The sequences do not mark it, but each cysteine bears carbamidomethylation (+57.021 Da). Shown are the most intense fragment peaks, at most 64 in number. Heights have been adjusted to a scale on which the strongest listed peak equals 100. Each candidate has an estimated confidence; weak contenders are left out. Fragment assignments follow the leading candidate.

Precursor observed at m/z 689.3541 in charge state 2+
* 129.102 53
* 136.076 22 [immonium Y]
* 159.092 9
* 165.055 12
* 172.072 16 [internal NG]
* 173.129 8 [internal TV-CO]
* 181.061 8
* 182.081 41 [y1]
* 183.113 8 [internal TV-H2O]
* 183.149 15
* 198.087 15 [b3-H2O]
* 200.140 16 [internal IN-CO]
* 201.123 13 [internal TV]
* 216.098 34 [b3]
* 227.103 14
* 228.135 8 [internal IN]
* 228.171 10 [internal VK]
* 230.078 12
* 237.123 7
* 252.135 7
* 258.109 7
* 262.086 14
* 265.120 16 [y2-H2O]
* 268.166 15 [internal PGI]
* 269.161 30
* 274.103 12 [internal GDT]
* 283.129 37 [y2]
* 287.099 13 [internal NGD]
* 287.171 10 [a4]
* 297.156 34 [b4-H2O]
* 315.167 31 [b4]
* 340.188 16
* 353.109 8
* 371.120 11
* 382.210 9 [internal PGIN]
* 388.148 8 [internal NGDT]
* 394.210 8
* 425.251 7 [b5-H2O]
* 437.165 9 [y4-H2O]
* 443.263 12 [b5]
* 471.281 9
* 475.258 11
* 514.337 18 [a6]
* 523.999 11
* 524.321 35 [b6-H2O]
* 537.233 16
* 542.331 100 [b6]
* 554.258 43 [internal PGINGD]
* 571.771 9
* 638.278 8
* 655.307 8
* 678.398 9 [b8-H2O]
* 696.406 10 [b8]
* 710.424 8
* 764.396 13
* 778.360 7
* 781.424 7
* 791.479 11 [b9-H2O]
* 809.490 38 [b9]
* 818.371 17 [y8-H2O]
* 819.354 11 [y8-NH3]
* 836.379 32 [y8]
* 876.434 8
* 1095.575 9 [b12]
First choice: GGTVKVPGINGDTY
How sure: high
Theoretical neutral mass: 1376.6936 Da; Precursor error: +0.0 ppm; Backbone bonds with an ion: 8 of 13; Protein: DnaJ homolog dnj-10 (dnj-10, Q8TA83)

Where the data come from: The sample was prepared from Caenorhabditis elegans. Recorded for this sample: strain: syp-4::ha(ie29); gfp::cosa-1(meIs8); genotype: HA-tagged SYP-4, GFP-tagged COSA-1; material: meiotic nuclei from germline; time: young adult (48 hours after L1); medium: peptone-enriched nematode growth medium with E. coli OP50; treatment: bait: anti-HA antibody (SYP-4::HA); extract: anti-HA immunoprecipitation, in-gel digestion. The proteins were cleaved with chymotrypsin.